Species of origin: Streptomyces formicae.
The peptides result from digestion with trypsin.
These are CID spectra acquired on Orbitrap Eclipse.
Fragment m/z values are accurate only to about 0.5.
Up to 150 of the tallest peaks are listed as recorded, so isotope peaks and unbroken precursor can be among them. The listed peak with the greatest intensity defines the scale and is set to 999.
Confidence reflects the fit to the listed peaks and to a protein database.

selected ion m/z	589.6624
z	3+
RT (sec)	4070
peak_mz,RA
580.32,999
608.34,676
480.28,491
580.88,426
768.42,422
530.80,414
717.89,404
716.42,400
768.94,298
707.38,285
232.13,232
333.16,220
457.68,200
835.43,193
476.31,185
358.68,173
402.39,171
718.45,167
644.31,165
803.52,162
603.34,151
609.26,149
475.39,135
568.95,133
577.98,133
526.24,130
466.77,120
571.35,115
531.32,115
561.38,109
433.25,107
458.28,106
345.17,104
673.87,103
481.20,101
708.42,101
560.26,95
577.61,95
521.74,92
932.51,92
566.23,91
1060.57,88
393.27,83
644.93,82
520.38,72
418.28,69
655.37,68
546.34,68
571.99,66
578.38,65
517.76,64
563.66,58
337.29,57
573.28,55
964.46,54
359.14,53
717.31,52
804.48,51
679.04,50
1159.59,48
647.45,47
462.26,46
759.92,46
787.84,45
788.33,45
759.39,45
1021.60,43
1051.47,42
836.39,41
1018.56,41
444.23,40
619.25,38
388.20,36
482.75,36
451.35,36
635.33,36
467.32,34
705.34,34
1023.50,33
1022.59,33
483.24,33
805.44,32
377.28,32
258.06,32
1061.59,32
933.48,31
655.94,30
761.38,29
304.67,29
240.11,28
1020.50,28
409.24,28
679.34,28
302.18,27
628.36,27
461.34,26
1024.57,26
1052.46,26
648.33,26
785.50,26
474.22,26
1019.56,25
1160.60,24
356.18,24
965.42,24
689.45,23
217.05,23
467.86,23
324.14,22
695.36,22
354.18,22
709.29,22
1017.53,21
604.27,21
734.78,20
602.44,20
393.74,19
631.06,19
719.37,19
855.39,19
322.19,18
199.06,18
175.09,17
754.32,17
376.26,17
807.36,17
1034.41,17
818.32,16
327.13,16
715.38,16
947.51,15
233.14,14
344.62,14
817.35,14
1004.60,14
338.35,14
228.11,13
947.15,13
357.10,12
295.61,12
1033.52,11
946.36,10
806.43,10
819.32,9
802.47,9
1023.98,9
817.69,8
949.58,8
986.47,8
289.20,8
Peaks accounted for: 232.13 -> y2 +GR, 333.16 -> y3 +T, 480.28 -> y4 +F, 608.34 -> y5 +Q, 707.38 -> y6 +V, 354.18 -> y6 2+, 835.43 -> y7 +Q, 418.28 -> y7 2+, 964.46 -> y8 +E, 482.75 -> y8 2+, 1051.47 -> y9 +S, 526.24 -> y9 2+, 433.25 -> b1 +[+304.2071]-Q, 546.34 -> b2 +L, 603.34 -> b3 +G, 716.42 -> b4 +L, 803.52 -> b5 +S, 402.39 -> b5 2+, 932.51 -> b6 +E, 466.77 -> b6 2+, 1060.57 -> b7 +Q, 530.80 -> b7 2+, 1159.59 -> b8 +V, 580.32 -> b8 2+, 644.31 -> b9 2+ +Q, 717.89 -> b10 2+ +F, 768.42 -> b11 2+ +T, 462.26 -> y4-H2O, 345.17 -> y6-H2O 2+, 785.50 -> b5-H2O, 521.74 -> b7-H2O 2+, 571.35 -> b8-H2O 2+, 481.20 -> y4 M+1, 604.27 -> b3 M+1, 609.26 -> y5 M+1, 708.42 -> y6 M+1, 717.31 -> b4 M+1, 804.48 -> b5 M+1, 836.39 -> y7 M+1, 933.48 -> b6 M+1, 965.42 -> y8 M+1, 1052.46 -> y9 M+1, 1061.59 -> b7 M+1, 1160.60 -> b8 M+1
Peptide call: [+304.2071]-QLGLSEQVQFTGR [0.99]
Theoretical neutral mass: 1765.9647 Da; Intensity explained: 59%; Bond coverage: 11 of 12; Protein match: D-inositol 3-phosphate glycosyltransferase (KY5_0165c, A0A291Q0Y9); Location: 272-284; Organism: Streptomyces formicae; Stretches of unproven order: G12-R13